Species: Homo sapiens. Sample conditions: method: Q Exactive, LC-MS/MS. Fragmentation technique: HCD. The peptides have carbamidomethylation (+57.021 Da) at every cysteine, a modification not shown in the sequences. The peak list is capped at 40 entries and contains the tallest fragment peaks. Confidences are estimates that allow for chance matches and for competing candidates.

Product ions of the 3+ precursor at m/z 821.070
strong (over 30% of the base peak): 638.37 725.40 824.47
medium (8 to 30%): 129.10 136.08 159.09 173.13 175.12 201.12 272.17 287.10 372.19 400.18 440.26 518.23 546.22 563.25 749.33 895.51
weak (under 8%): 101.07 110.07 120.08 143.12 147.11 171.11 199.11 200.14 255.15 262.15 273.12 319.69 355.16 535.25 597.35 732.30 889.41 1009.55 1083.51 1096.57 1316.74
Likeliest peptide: GDNLYWGSVTGSQSNAVSPTPAPR
Confidence: very strong
Modifications: none
Theoretical neutral mass: 2460.1670 Da
Intensity explained: 84%
Bonds covered: 12 of 23
Precursor neutral mass: 2460.188 Da
Order taken from the database: G1-N3, G7-S14, P19-T20, P21-A22
Explained peaks:
- 101.07: Q immonium
- 136.08: Y immonium
- 143.12: internal AV-CO
- 159.09: W immonium
- 171.11: internal AV
- 173.13: internal VT-CO
- 175.12: y1
- 199.11: internal PT
- 201.12: internal VT
- 255.15: y2-NH3
- 262.15: y5-H2O++
- 272.17: y2
- 273.12: internal GSQ
- 287.10: b3
- 319.69: y6++
- 372.19: a4
- 400.18: b4
- 440.26: y4
- 535.25: a5
- 546.22: b5-NH3
- 563.25: b5
- 638.37: y6
- 725.40: y7
- 732.30: b6-NH3
- 749.33: b6
- 824.47: y8
- 895.51: y9
- 1009.55: y10